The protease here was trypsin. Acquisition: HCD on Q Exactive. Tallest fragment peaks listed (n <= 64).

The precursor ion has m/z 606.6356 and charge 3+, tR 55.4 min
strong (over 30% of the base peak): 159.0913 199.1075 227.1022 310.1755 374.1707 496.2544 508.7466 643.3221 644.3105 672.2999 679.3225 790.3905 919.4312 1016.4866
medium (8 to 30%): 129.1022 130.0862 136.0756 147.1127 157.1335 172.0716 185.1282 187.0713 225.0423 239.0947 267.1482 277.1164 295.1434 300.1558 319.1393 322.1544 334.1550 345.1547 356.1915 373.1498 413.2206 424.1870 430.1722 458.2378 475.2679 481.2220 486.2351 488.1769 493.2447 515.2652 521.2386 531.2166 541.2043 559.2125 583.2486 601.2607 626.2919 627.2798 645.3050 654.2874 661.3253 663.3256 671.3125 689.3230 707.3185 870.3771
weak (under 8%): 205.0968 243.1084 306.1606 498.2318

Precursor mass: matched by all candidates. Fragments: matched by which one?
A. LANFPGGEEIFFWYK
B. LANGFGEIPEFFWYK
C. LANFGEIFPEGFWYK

Answer: B
Ion types: b and y; matched: 6 for A, 11 for B and 5 for C.

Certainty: very high, 99%
Ion assignments: y1-H2O = 129.1022, y1-NH3 = 130.0862, Y immonium = 136.0756, y1 = 147.1127, a2 = 157.1335, W immonium = 159.0913, NG internal = 172.0716, b2 = 185.1282, GE internal = 187.0713, PE-CO internal = 199.1075, GF internal = 205.0968, PE internal = 227.1022, ANG internal = 243.1084, FF-CO internal = 267.1482, EF internal = 277.1164, FF internal = 295.1434, GEI internal = 300.1558, FW-CO internal = 306.1606, y2 = 310.1755, NGF internal = 319.1393, FW internal = 334.1550, b4 = 356.1915, PEF internal = 374.1707, EFF internal = 424.1870, FFW internal = 481.2220, b5-NH3 = 486.2351, y3 = 496.2544, y7²⁺ = 508.7466, PEFF internal = 521.2386, y4-NH3 = 626.2919, y4 = 643.3221, a7 = 661.3253, b7-H2O = 671.3125, b7-NH3 = 672.2999, b7 = 689.3230, PEFFW internal = 707.3185, y5 = 790.3905, PEFFWY internal = 870.3771, y6 = 919.4312, y7 = 1016.4866